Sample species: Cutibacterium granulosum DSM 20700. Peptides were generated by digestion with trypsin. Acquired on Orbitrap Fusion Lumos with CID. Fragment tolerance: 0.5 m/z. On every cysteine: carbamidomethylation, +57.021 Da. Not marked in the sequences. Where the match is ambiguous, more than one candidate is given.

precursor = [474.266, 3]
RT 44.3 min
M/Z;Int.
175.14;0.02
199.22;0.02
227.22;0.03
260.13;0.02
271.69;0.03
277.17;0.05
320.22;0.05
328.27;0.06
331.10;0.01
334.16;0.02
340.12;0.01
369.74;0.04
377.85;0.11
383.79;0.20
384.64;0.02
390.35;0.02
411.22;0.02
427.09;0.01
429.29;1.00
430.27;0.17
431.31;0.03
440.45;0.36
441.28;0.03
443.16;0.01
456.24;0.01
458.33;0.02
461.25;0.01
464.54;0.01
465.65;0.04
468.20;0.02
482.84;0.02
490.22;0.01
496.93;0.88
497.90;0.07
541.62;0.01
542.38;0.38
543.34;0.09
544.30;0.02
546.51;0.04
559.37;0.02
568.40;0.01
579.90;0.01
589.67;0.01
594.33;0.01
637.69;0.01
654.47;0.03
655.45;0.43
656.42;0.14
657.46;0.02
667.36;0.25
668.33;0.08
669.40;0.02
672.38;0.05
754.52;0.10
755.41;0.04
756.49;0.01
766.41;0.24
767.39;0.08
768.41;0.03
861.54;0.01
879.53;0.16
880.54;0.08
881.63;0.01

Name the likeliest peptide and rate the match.
1. AHMMPVVLLPQGK (99%)

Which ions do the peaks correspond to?
429.29 y4 | 542.38 y5 | 271.69 y5++ | 655.45 y6 | 328.27 y6++ | 754.52 y7 | 377.85 y7++ | 667.36 b6 | 766.41 b7 | 383.79 b7++ | 879.53 b8 | 440.45 b8++ | 496.93 b9++ | 430.27 y4 isotope | 543.34 y5 isotope | 656.42 y6 isotope | 668.33 b6 isotope | 755.41 y7 isotope | 767.39 b7 isotope | 880.54 b8 isotope

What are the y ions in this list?
y4, y5, y6 and y7.

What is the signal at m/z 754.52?
The peak at m/z 754.52 is y7: the last 7 residues (VLLPQGK), charge 1+.

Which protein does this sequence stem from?
Threonine synthase (H641_02028, U1FE72), residues 101 to 113; the same sequence is also encoded elsewhere (other genes: 1).